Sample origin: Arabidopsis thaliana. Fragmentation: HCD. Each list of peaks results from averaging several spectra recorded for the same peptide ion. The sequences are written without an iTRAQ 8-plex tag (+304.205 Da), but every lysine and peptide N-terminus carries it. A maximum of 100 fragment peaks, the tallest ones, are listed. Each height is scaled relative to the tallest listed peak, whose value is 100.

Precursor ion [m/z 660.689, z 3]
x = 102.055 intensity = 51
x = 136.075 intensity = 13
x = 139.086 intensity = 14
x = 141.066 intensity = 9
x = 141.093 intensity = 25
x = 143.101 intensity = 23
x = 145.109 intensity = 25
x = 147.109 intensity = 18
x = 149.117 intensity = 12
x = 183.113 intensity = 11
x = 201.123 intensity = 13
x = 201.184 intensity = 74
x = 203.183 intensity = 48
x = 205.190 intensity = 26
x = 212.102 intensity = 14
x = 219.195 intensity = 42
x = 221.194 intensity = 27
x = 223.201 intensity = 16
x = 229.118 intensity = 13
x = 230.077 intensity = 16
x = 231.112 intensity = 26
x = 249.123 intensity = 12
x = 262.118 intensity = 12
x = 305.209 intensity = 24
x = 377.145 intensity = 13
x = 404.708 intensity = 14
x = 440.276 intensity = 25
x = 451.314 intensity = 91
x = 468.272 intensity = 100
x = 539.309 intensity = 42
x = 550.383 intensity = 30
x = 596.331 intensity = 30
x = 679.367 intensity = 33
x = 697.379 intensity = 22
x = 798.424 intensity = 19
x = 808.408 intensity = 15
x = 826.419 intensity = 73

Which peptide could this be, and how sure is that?
YAGTEVEFNDVK (0.99)

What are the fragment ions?
102.055 (Imm-E), 136.075 (Imm-Y), 201.123 (int EV-CO), 229.118 (int EV), 230.077 (int ND), 262.118 (int FN), 305.209 (whole tag), 377.145 (int FND), 440.276 (a1), 451.314 (y1), 468.272 (b1), 539.309 (b2), 550.383 (y2), 596.331 (b3), 679.367 (b4-H2O), 697.379 (b4), 798.424 (a5), 808.408 (b5-H2O), 826.419 (b5)

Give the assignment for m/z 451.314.
The peak at m/z 451.314 is the ion y1, which here means the last residue (K), charge 1+.

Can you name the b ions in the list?
b1, b2, b3, b4 and b5.

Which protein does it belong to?
20 kDa chaperonin, chloroplastic (CPN20, O65282), residues 128 to 139.